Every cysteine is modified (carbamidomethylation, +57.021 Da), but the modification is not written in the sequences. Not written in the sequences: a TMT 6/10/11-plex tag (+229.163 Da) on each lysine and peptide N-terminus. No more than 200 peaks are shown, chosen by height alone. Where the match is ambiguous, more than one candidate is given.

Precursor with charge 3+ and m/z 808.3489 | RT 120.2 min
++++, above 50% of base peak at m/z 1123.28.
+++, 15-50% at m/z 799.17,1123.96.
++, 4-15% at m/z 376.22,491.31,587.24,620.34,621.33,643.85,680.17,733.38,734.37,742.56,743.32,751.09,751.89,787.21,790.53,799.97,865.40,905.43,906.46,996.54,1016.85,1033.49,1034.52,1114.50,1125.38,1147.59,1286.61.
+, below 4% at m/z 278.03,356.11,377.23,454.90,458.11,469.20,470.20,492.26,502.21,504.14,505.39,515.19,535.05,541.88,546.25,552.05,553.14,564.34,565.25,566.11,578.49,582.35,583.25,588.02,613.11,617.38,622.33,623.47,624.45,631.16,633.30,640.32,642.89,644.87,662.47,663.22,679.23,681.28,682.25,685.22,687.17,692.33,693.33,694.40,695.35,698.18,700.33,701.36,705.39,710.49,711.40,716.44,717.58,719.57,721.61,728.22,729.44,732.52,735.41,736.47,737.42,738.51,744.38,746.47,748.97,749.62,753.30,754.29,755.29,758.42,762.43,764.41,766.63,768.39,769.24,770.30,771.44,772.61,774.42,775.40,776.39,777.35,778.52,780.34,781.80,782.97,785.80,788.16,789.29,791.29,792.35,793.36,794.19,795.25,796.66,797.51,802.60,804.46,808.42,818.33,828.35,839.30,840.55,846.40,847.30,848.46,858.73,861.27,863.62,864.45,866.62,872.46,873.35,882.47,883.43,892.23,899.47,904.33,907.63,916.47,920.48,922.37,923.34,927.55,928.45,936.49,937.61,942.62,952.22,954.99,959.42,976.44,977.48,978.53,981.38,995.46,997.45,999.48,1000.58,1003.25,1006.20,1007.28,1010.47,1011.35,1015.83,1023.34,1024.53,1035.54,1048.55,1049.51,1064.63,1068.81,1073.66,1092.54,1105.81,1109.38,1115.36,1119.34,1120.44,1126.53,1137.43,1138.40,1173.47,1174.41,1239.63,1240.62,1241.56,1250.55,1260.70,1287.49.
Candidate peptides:
1. AYCEPCYINTLEQCNVC, probability 0.90
Modified residues: only the fixed ones; Calculated mass: 2422.0265 Da; Precursor mass error: -0.7 ppm; Intensity explained: 26%; Cleavages seen: 7 of 16; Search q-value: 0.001; Protein match: Lipoma-preferred partner (LPP, Q93052); Location: 463-479
Peaks accounted for: y4 = 552.05, y4 isotope = 553.14, y5 = 680.17, y5 isotope = 681.28, b4 = 753.30, b4 isotope = 754.29, b11-H2O++ = 799.17, b6 = 1010.47, b6 isotope = 1011.35, b16++ = 1123.28, y9 = 1137.43, y9 isotope = 1138.40, b7 = 1173.47, b8 = 1286.61, b8 isotope = 1287.49

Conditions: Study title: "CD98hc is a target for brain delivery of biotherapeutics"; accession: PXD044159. Source organism: Homo sapiens. Proteolysis: trypsin. The instrument in this experiment was Orbitrap Fusion; ions were fragmented by CID. MS2 resolution: low (0.5 m/z tolerance).